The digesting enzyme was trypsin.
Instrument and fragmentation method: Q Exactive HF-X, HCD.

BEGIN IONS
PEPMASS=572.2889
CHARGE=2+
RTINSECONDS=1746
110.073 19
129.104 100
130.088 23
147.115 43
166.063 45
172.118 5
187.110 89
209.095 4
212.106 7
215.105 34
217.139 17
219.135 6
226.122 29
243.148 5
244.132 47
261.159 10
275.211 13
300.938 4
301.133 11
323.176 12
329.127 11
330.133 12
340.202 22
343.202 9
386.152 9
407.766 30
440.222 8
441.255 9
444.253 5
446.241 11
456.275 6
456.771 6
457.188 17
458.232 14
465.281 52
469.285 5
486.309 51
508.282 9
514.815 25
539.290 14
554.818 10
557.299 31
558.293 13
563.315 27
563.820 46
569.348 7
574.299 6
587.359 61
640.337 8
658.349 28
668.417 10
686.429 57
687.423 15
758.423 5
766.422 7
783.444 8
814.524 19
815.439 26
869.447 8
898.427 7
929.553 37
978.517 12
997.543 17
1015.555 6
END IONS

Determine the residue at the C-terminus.
Lysine, written K.

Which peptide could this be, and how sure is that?
(fo)-HYGALQGQNK
Assignment confidence: good, 90%
Lower-ranked matches: -

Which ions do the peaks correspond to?
y1-H2O = 129.104 | y2-NH3 = 244.132 | b1 = 166.063 | y1 = 147.115 | y8 = 815.439 | y1-NH3 = 130.088 | immonium H = 110.073 | b4 = 457.188 | y9 = 978.517 | b2 = 329.127 | y4 = 446.241 | a2 = 301.133 | y2 = 261.159 | b3 = 386.152 | y5 = 574.299 | y2-H2O = 243.148 | y7 = 758.423

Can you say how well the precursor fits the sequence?
Compared with the calculated m/z (572.2807), the error amounts to +14.3 ppm.

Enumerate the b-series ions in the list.
b1, b2, b3 and b4.